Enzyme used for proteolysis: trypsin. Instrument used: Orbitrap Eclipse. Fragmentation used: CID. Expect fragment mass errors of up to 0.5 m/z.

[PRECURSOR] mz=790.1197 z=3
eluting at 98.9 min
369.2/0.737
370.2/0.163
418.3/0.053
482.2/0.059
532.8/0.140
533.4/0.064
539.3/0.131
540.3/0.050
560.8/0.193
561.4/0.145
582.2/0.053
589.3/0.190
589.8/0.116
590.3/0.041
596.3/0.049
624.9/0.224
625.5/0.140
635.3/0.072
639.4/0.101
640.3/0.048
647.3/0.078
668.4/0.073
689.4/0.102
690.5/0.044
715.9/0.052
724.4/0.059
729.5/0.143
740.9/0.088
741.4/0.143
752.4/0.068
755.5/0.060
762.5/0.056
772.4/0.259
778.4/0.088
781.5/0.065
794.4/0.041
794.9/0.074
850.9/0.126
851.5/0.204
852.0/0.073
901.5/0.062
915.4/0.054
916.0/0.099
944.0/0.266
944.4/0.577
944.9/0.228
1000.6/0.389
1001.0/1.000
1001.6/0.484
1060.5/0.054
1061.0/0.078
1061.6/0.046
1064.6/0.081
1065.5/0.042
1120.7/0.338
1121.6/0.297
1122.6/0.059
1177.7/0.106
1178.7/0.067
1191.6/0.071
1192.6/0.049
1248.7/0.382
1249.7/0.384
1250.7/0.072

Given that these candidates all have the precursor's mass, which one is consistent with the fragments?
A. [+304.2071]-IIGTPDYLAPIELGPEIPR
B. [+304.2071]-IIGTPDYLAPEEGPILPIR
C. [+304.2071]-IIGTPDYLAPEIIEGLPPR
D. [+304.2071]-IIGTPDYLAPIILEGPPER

The answer is [+304.2071]-IIGTPDYLAPEIIEGLPPR, option C. b and y ions with a match: 12 for A, 10 for B, 15 for C and 10 for D.

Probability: 99%
Labelled peaks:
- y3, 369.2
- y3 isotope, 370.2
- b1, 418.3
- y4, 482.2
- b7++, 532.8
- y5, 539.3
- y5 isotope, 540.3
- y10++, 560.8
- b8++, 589.3
- y11++, 596.3
- b9++, 624.9
- y6, 668.4
- b4, 689.4
- b4 isotope, 690.5
- y7, 781.5
- b13++, 851.5
- b6, 901.5
- b14++, 916.0
- b15++, 944.4
- b16++, 1001.0
- b7, 1064.6
- b7 isotope, 1065.5
- y10, 1120.7
- y10 isotope, 1121.6
- b8, 1177.7
- b8 isotope, 1178.7
- y11, 1191.6
- y11 isotope, 1192.6
- b9, 1248.7